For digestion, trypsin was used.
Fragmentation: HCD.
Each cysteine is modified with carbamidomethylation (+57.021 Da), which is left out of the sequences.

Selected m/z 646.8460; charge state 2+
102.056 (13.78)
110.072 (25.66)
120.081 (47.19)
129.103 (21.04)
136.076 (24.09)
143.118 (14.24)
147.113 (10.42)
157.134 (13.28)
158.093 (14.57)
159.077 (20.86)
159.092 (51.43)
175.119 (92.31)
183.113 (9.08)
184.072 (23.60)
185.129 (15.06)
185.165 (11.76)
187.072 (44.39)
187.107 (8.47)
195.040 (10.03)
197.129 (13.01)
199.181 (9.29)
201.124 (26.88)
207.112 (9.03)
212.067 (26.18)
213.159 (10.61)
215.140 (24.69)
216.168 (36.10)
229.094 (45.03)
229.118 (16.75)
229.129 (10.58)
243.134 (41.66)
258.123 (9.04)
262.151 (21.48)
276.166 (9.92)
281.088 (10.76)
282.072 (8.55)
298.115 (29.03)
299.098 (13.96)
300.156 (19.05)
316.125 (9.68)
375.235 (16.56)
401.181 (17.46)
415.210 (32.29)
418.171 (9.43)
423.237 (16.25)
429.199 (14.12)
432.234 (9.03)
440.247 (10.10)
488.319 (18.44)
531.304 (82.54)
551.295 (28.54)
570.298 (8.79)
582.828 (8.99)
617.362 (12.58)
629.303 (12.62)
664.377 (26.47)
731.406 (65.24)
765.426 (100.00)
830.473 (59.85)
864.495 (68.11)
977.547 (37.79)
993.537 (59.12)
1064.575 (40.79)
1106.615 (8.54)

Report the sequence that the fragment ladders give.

Precursor neutral mass is 1291.677 Da (m/z 646.8460, charge state 2+).

y series, C-terminal end first, starting from the mass of water plus a proton (19.018):
y1 175.119: +156.101 = R
y2 276.166: +101.047 = T
y3 423.237: +147.071 = F
y4 551.295: +128.058 = Q
y5 664.377: +113.082 = L/I
y6 765.426: +101.049 = T
y7 864.495: +99.069 = V
y8 993.537: +129.042 = E
y9 1106.615: +113.078 = L/I
Final y -> MH+: 186.07 = perhaps W, or A + D, or E + G (order unknown)

b ions, from the N-terminus, starting at a proton (1.007):
b(n) 187.072: +186.065 = perhaps W, or A + D, or E + G (order unknown)
b(n) 300.156: +113.084 = L/I
b(n) 429.199: +129.043 = E

Partial sequence: <186.065>LEVTLQFTR. L = Leu or Ile.

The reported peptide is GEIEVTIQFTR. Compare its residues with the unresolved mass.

Gap 186.065 -> GE (186.064)
Its calculated mass is 1291.677 Da, and the precursor gives 1291.677.

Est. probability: 99%
Peak labels:
- 102.056: Imm-E
- 120.081: Imm-F
- 158.093: y1-NH3
- 159.077: a2
- 175.119: y1
- 187.072: b2
- 276.166: y2
- 300.156: b3
- 423.237: y3
- 429.199: b4
- 551.295: y4
- 664.377: y5
- 765.426: y6
- 864.495: y7
- 993.537: y8
- 1106.615: y9